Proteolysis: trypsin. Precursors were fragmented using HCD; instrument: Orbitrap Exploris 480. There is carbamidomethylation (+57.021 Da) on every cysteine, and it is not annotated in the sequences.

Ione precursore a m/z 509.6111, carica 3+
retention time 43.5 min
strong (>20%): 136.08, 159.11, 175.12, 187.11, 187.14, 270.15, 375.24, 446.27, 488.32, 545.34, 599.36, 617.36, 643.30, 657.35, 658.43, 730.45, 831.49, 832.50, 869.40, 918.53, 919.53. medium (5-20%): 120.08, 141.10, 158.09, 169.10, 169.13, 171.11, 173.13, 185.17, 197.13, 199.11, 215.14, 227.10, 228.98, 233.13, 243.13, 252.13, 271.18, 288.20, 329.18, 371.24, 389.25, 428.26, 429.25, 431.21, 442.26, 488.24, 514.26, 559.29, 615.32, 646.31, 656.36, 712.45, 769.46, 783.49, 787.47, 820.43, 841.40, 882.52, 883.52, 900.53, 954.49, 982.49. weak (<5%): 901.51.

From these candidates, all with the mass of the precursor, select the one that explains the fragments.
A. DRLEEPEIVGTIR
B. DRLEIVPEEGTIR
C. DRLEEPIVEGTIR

DRLEEPEIVGTIR, labeled A. A count of matched b and y ions gives 11 for A, 5 for B and 7 for C.

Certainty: very high
Identified fragments:
158.09 y1-NH3
175.12 y1
271.18 y2-NH3
288.20 y2
371.24 y3-H2O
389.25 y3
428.26 y4-H2O
429.25 y4-NH3
446.27 y4
514.26 b4
545.34 y5
643.30 b5
658.43 y6
769.46 y7-H2O
787.47 y7
841.40 a7
869.40 b7
954.49 a8
982.49 b8